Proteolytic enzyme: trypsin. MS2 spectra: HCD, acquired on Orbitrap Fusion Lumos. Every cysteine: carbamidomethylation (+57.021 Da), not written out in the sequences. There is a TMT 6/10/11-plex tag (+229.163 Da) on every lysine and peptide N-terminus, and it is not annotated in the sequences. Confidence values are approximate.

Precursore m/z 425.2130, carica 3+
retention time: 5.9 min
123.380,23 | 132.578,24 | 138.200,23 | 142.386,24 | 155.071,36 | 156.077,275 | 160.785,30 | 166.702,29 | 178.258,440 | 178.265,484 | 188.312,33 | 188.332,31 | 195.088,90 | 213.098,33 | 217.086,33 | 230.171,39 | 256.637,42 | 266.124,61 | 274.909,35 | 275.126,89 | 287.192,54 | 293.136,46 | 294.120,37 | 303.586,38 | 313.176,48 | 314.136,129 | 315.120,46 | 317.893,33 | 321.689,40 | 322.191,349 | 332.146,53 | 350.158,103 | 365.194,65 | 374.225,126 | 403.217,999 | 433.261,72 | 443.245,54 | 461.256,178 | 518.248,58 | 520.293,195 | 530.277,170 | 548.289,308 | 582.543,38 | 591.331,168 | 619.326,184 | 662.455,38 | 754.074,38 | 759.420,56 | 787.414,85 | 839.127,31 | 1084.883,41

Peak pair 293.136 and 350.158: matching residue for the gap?
gap=57.022; residue=glycine (G); residue mass=57.021

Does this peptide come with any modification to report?
No modifications to list.

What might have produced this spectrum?
GSSSAPAHGHH
Match probability: 0.99
Runners-up: none in contention

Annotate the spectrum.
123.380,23 ? | 132.578,24 ? | 138.200,23 ? | 142.386,24 ? | 155.071,36 ? | 156.077,275 y1 | 160.785,30 ? | 166.702,29 ? | 178.258,440 ? | 178.265,484 ? | 188.312,33 ? | 188.332,31 ? | 195.088,90 ? | 213.098,33 ? | 217.086,33 ? | 230.171,39 whole tag | 256.637,42 ? | 266.124,61 int(AHG) | 274.909,35 ? | 275.126,89 y2-H2O | 287.192,54 b1 | 293.136,46 y2 | 294.120,37 ? | 303.586,38 ? | 313.176,48 ? | 314.136,129 ? | 315.120,46 ? | 317.893,33 ? | 321.689,40 ? | 322.191,349 ? | 332.146,53 y3-H2O | 350.158,103 y3 | 365.194,65 ? | 374.225,126 b2 | 403.217,999 ? | 433.261,72 a3 | 443.245,54 b3-H2O | 461.256,178 b3 | 518.248,58 ? | 520.293,195 a4 | 530.277,170 b4-H2O | 548.289,308 b4 | 582.543,38 ? | 591.331,168 a5 | 619.326,184 b5 | 662.455,38 ? | 754.074,38 ? | 759.420,56 a7 | 787.414,85 b7 | 839.127,31 ? | 1084.883,41 ?

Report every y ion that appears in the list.
y1, y2 and y3.